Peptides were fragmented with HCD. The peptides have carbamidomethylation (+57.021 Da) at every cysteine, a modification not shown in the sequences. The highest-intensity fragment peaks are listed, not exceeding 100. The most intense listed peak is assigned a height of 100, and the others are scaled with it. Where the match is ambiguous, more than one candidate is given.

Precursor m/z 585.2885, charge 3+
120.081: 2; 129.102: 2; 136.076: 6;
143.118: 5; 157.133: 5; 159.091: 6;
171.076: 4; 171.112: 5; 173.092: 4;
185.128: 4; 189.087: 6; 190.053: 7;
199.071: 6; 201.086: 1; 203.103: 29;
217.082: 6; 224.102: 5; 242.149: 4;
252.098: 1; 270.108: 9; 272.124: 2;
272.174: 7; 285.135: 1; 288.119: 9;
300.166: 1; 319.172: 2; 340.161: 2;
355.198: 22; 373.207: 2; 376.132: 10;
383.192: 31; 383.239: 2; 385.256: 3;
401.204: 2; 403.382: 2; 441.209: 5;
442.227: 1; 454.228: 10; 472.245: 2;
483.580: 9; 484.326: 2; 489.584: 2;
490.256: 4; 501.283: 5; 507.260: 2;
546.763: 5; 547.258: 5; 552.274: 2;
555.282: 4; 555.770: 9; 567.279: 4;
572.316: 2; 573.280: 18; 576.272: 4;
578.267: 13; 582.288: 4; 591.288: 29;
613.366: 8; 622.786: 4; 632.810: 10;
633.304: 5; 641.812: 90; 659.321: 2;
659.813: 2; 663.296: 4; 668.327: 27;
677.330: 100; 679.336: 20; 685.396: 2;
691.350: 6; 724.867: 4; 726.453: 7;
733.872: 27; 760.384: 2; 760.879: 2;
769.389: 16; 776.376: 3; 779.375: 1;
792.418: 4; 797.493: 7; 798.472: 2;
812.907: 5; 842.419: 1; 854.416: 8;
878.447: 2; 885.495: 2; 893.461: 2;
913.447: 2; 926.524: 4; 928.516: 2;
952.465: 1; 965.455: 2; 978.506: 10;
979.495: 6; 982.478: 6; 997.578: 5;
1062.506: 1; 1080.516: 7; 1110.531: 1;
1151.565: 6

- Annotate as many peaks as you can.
  y2 +PS = 203.103, y3 +H = 340.161, y4 +T = 441.209, y5 +H = 578.267, y6 +L = 691.350, y7 +Y = 854.416, y8 +Q = 982.478, y9 +Q = 1110.531, y9++ = 555.770, y10++ +A = 591.288, y11++ +T = 641.812, y12++ +A = 677.330, y13++ +L = 733.872, y13+++ = 489.584, y14++ +A = 769.389, y15++ +S = 812.907, b2 +ES = 217.082, b3 +A = 288.119, b4 +L = 401.204, b14++ = 776.376, y8-NH3 = 965.455, y9-H2O++ = 546.763, y9-NH3++ = 547.258, y10-H2O++ = 582.288, y11-H2O++ = 632.810, y11-NH3++ = 633.304, y12-H2O++ = 668.327, y13-H2O++ = 724.867, y14-H2O++ = 760.384, y14-NH3++ = 760.879, b2-H2O = 199.071, b3-H2O = 270.108, b4-H2O = 383.192, b5-H2O = 454.228, b6-H2O = 555.282, a2 = 189.087, a4 = 373.207, int AL-CO = 157.133, int AT = 173.092, int AL = 185.128, Y immonium = 136.076

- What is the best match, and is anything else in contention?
  ESALATAQQYLHTHPS
Probability correct: 99%
Other contenders: none close